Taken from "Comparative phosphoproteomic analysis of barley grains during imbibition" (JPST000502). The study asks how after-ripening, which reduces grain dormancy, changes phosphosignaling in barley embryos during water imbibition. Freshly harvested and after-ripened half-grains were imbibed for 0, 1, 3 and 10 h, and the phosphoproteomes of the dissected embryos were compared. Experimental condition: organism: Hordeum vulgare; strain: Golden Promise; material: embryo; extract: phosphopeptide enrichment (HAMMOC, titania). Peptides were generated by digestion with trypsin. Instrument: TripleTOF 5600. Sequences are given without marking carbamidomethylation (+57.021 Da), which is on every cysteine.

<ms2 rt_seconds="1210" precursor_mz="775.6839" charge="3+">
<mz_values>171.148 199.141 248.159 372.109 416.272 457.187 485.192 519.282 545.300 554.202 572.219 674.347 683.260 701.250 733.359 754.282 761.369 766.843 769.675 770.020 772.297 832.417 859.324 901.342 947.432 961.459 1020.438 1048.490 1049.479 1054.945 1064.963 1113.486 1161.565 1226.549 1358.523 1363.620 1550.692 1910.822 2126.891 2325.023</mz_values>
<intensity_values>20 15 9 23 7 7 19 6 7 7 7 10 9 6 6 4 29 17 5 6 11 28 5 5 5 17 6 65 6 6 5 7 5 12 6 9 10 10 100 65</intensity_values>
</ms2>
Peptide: VVSESTTEEHSTW[Trp->Kynurenin]DDVEAATK, probability 0.35
Peak assignments: {"171.15": "a2+", "199.14": "b2+", "248.16": "y2+", "519.28": "y5+", "733.36": "y7+", "769.68": "precursor-H2O+++", "770.02": "precursor-NH3+++", "1020.44": "y18++", "1054.95": "y19-H2O++", "1113.49": "y20++", "1226.55": "y11+", "1363.62": "y12+", "1910.82": "y17+", "2126.89": "y19+", "2325.02": "precursor+"}